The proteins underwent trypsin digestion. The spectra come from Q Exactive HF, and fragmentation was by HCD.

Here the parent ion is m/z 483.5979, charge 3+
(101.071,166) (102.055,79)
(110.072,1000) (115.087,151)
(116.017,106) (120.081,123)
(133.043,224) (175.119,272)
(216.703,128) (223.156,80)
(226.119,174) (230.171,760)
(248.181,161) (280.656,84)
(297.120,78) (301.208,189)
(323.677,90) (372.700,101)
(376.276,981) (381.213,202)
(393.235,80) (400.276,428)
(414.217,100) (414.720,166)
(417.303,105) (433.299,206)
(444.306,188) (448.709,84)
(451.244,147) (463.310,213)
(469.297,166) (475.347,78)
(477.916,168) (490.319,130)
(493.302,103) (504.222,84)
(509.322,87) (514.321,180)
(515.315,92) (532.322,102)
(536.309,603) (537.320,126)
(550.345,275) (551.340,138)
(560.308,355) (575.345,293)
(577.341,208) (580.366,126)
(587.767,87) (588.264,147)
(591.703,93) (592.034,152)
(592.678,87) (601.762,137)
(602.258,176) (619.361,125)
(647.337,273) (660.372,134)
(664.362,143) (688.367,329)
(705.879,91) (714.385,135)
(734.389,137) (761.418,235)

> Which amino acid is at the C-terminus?
K, lysine.

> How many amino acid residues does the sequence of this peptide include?
8 residues.

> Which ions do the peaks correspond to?
y1 at 376.276; intact tag at 230.171; y2 at 536.309; b2 at 400.276; b3 at 560.308; b4 at 688.367; y3-NH3 at 647.337; y4 at 761.418; Imm-C(cam) at 133.043; y4^2 at 381.213; b1 at 301.208; Imm-Q at 101.071; y3 at 664.362; a4 at 660.372; y4-NH3^2 at 372.700

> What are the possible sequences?
(tmt)-AVC(cam)QPQC(cam)K(tmt)
Estimated probability: 99%

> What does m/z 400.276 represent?
It is b2 at m/z 400.276: the first 2 residues (AV), charge 1+.

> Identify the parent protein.
Nephronectin (Npnt, A0A0G2K8C1), residues 75 to 82.

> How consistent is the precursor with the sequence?
Calc. m/z 483.5967, error +2.6 ppm.

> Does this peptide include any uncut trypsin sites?
Zero missed sites.